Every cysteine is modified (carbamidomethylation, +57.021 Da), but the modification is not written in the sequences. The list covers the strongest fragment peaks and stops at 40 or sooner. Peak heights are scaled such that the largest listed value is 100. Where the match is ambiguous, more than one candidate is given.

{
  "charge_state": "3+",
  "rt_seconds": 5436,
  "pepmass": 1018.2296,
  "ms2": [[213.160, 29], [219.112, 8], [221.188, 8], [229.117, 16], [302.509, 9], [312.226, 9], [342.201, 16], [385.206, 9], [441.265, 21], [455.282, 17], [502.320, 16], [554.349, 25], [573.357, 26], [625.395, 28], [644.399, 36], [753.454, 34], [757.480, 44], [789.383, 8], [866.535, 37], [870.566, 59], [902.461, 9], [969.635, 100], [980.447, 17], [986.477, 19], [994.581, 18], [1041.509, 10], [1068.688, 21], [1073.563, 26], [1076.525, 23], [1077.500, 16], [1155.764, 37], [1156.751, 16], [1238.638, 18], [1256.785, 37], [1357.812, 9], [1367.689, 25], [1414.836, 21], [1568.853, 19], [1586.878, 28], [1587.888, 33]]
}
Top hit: VLVELAQLQDEEVGDGTTSVVIIAAELLK
How sure: confident, 99%
Modified residues: none
Formula: C135H230N32O47
Calculated mass: 3051.6591 Da
Precursor mass error: +2.6 ppm
Matched intensity: 78%
Bonds covered: 21 of 28
From protein: T-complex protein 1 subunit alpha (100115577, A0A7M7G490)
Measured neutral mass: 3051.667 Da
Stretches of unproven order: V1-L2, D10-E11, G14-D15, T18-S19, E26-K29
Matched peaks:
502.320,y4
573.357,y5 +A
644.399,y6 +A
757.480,y7 +I
870.566,y8 +I
969.635,y9 +V
1068.688,y10 +V
1256.785,y12 +TS
1357.812,y13 +T
1414.836,y14 +G
1586.878,y16 +GD
213.160,b2 +VL
312.226,b3 +V
441.265,b4 +E
554.349,b5 +L
625.395,b6 +A
753.454,b7 +Q
866.535,b8 +L
994.581,b9 +Q
1238.638,b11 +DE
1367.689,b12 +E
1568.853,y16-18
229.117,internal VE
342.201,internal LVE
385.206,internal IAAE
455.282,internal LVEL
1587.888,y16 isotope

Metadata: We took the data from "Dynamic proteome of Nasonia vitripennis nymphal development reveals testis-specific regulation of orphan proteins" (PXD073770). The sample originates from Nasonia vitripennis. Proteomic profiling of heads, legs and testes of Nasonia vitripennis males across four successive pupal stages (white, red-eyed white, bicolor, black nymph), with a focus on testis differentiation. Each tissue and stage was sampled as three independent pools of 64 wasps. For digestion, trypsin was used. Run on Q Exactive HF.